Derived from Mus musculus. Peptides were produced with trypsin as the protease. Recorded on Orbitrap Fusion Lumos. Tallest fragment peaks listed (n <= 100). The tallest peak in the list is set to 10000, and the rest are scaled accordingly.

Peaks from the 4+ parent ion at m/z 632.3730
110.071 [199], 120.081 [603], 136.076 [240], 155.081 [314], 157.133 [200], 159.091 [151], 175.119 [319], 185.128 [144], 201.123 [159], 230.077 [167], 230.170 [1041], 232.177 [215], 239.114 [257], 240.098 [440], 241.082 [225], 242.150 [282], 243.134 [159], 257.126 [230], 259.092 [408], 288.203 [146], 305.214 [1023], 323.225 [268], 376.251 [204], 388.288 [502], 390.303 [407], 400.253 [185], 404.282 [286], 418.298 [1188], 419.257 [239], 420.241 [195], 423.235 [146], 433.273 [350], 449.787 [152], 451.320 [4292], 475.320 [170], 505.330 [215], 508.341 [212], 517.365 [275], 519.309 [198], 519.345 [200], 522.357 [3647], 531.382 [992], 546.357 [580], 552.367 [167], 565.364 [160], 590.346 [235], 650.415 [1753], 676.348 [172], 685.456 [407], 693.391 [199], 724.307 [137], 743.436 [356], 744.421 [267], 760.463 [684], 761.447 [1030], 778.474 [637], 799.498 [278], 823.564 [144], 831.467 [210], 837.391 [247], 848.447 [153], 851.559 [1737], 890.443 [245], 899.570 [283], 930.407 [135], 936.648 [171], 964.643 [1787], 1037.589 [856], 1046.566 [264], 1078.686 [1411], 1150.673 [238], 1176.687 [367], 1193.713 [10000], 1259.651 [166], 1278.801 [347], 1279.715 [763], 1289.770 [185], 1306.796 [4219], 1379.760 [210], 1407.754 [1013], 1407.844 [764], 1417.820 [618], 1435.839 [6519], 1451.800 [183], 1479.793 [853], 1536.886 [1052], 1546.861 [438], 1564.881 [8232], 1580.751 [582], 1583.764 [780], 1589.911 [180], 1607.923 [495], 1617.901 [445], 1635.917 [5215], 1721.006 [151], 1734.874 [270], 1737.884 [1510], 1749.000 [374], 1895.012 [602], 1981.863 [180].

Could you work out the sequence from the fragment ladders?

The precursor is at m/z 632.3730, its charge is 4+, and its neutral mass is 2525.463 Da.

y ions in order from the C-terminus, measured from water plus a proton (19.018):
y1 451.320: +432.302 = K(+304.21)
y2 522.357: +71.037 = A
y3 650.415: +128.058 = Q
y4 778.474: +128.059 = Q
MH+ - last y ion: 1748.00 = a gap, not read here

b-ion ladder, read starting at the N-terminus, from a single proton (1.007):
b1 419.257: +418.250 = N with the terminal +304.21
b2 851.559: +432.302 = K(+304.21)
b3 964.643: +113.084 = L/I
b4 1078.686: +114.043 = N
b5 1193.713: +115.027 = D
b6 1306.796: +113.083 = L/I
b7 1435.839: +129.043 = E
b8 1564.881: +129.042 = E
b9 1635.917: +71.036 = A
b10 1749.000: +113.083 = L/I

The peptide matched here is [TMTpro]-NK[TMTpro]LNDLEEALQQAK[TMTpro]; its mass is calculated as 2525.463 Da. The steps do not tell L from I, so the letters chosen there are not shown by the ladders.

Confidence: high
Matched peaks: {"1193.713": "b5", "1564.881": "b8", "1435.839": "b7", "1635.917": "b9", "451.320": "y1", "1306.796": "b6", "522.357": "y2", "964.643": "b3", "650.415": "y3", "851.559": "b2", "1078.686": "b4", "1536.886": "a8", "761.447": "y4-NH3", "305.214": "cleaved tag", "1407.844": "a7", "760.463": "y4-H2O", "778.474": "y4", "1417.820": "b7-H2O", "1607.923": "a9", "1617.901": "b9-H2O", "1546.861": "b8-H2O", "259.092": "internal EE", "1749.000": "b10", "1176.687": "b5-NH3", "1278.801": "a6", "242.150": "internal LQ", "419.257": "b1", "257.126": "internal QQ", "241.082": "internal EE-H2O", "505.330": "y2-NH3", "157.133": "internal AL-CO", "1289.770": "b6-NH3", "936.648": "a3", "230.077": "internal ND", "243.134": "internal LE", "1721.006": "a10", "185.128": "internal AL", "823.564": "a2"}